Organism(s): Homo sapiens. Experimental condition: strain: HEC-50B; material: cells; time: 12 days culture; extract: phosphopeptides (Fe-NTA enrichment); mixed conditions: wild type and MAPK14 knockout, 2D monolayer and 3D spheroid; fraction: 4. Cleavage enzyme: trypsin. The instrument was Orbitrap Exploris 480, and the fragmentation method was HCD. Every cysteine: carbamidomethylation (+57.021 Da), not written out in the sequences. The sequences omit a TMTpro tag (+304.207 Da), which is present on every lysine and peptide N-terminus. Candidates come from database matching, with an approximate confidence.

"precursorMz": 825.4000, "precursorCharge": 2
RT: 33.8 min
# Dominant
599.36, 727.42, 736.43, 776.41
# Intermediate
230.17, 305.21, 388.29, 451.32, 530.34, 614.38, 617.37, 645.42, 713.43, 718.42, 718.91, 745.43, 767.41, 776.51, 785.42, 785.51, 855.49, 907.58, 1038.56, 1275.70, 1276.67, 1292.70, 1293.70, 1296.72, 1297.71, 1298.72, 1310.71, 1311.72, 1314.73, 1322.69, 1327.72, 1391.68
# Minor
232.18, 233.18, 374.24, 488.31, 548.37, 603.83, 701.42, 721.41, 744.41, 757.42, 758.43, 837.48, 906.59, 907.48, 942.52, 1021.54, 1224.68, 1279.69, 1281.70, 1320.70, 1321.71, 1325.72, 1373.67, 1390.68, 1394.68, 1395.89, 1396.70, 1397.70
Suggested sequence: S[Phospho]RS[Phospho]PGSYK
Confidence: fairly confident, 90%
Modified residues: phosphorylation on S1 and phosphorylation on S3 | Formula: C53[13C]14H112N14[15N]4O25P2 | Calculated monoisotopic mass: 1648.7872 Da | Precursor mass error: -1.1 ppm | Share of listed intensity explained: 17% | Bonds covered: 5 of 7 | Protein: Corepressor interacting with RBPJ 1 (CIR1, Q86X95) | Position in protein: 392-399 | Precursor neutral mass: 1648.785 Da | Order taken from the database: S1-S3
Assigned peaks: {"305.21": "cleaved tag", "451.32": "y1+", "530.34": "b2-H3PO4+", "614.38": "y2+", "701.42": "y3+", "758.43": "y4+", "776.41": "prec-H3PO4++", "837.48": "y5-H2O+", "855.49": "y5+"}